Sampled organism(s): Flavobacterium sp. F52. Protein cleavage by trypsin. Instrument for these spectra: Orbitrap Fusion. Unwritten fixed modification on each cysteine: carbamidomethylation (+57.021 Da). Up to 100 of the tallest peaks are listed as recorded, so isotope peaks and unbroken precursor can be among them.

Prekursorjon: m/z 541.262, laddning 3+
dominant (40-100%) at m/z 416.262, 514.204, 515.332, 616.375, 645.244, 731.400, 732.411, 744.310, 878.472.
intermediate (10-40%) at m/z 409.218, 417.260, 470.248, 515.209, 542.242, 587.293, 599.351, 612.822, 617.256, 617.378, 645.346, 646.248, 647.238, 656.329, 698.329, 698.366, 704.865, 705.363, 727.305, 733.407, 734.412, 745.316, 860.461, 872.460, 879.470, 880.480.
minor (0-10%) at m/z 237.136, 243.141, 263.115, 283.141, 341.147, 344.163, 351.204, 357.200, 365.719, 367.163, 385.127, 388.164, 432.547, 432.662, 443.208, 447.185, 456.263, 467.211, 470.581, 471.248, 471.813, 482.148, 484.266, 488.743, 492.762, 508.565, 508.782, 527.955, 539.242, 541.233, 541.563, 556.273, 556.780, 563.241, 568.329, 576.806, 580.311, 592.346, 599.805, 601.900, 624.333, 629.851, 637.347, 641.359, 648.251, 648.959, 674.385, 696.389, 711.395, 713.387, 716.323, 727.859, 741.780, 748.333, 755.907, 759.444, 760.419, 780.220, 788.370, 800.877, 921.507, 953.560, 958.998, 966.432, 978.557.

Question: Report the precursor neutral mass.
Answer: The m/z less the proton mass (1.00728), all multiplied by 3, is 1620.764 Da.

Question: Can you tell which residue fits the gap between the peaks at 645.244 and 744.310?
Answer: Difference 99.066, in line with valine (V) (residue mass 99.068).

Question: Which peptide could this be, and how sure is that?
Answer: HFNDMVFDTVIQR
Probability correct: 99%

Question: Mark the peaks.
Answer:
- y6-H2O++, 357.200
- y3, 416.262
- b4, 514.204
- b4 isotope, 515.209
- y4, 515.332
- y5-NH3, 599.351
- y5, 616.375
- y5 isotope, 617.378
- b5, 645.244
- b5 isotope, 646.248
- y6-H2O, 713.387
- a6, 716.323
- y6, 731.400
- b6, 744.310
- b6 isotope, 745.316
- y7-H2O, 860.461
- y7, 878.472
- y7 isotope, 879.470
- y7 2nd isotope, 880.480